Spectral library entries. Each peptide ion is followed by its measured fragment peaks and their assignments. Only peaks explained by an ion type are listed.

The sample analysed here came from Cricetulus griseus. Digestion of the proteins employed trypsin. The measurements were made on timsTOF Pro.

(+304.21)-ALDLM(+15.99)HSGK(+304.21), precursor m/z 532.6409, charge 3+
• 110.072[1.000] immonium H
• 348.258[0.049] a1
• 376.249[0.137] b1
• 489.332[0.087] b2
• 508.341[0.067] y2
• 595.370[0.171] y3
• 604.360[0.738] b3
• 717.448[0.177] b4
• 732.427[0.044] y4
• 800.479[0.110] b5-CH4SO
Reliability: near certain

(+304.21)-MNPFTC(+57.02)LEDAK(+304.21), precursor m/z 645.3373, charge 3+
• 436.253[0.152] b1
• 451.318[0.189] y1
• 522.343[0.227] y2
• 550.296[1.000] b2
• 619.370[0.733] y3-H2O
• 637.379[0.290] y3
• 647.345[0.041] b3
• 748.412[0.067] y4-H2O
• 766.421[0.334] y4
• 794.411[0.119] b4
• 877.462[0.151] b5-H2O
• 879.498[0.073] y5
• 895.469[0.092] b5
Reliability: near certain

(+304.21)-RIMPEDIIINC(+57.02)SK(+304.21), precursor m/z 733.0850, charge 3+
• 451.319[0.087] y1
• 538.350[0.182] y2
• 688.410[0.110] b3-NH3
• 698.382[0.205] y3
• 750.437[0.052] b10^2
• 794.416[0.040] y4-H2O
• 812.422[0.465] y4
• 925.508[0.214] y5
• 1046.560[1.000] b6
• 1131.652[0.115] a7
• 1159.636[0.638] b7
• 1254.718[0.040] b8-H2O
• 1272.728[0.605] b8
• 1385.810[0.190] b9
Reliability: near certain

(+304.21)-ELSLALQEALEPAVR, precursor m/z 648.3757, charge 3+
• 102.054[0.155] immonium E
• 305.216[0.177] intact tag
• 434.254[0.125] b1
• 442.277[0.363] y4
• 547.342[0.214] b2
• 571.313[0.164] y5
• 616.361[0.391] b3-H2O
• 634.372[0.834] b3
• 684.402[0.427] y6
• 719.459[0.141] a4
• 729.440[0.268] b4-H2O
• 747.451[0.529] b4
• 755.440[0.644] y7
• 790.492[0.154] a5
• 818.492[1.000] b5
• 884.477[0.345] y8
• 931.575[0.195] b6
• 1012.541[0.207] y9
• 1125.625[0.121] y10
Reliability: near certain